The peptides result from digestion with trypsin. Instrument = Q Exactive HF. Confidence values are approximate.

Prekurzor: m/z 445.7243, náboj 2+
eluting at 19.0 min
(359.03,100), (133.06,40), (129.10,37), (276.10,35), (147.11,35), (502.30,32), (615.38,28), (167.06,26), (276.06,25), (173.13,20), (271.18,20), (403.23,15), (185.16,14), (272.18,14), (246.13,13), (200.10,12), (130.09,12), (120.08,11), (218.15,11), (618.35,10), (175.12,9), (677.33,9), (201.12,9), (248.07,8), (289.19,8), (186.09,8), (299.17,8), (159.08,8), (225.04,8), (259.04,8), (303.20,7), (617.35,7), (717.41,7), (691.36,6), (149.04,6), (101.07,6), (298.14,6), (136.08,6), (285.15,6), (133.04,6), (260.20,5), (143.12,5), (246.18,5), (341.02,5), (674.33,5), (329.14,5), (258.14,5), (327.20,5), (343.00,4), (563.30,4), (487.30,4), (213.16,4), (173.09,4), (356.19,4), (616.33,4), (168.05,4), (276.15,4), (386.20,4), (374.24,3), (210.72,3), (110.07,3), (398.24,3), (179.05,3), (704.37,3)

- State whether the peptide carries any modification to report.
  Yes, this peptide has carbamidomethylation on C2.

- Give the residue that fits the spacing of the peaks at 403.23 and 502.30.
  With a residue mass of 99.07, valine (V) matches the gap of 99.07.

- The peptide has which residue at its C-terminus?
  The residue is lysine (K).

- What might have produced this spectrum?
  1. DC(cam)IVNAAK [99%]

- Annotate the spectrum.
  147.11 is y1, 218.15 is y2, 289.19 is y3, 403.23 is y4, 502.30 is y5, 615.38 is y6, 276.06 is b2, 129.10 is y1-H2O, 130.09 is y1-NH3, 201.12 is y2-NH3, 271.18 is y3-H2O, 386.20 is y4-NH3, 248.07 is a2, 285.15 is internal-VNA, 327.20 is internal-IVN, 356.19 is internal-VNAA, 398.24 is internal-IVNA, 133.04 is Imm-C(cam)

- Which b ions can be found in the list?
  b2.

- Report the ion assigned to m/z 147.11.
  The ion y1 accounts for m/z 147.11: the last residue (K), charge 1+.

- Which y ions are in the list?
  y1, y2, y3, y4, y5 and y6.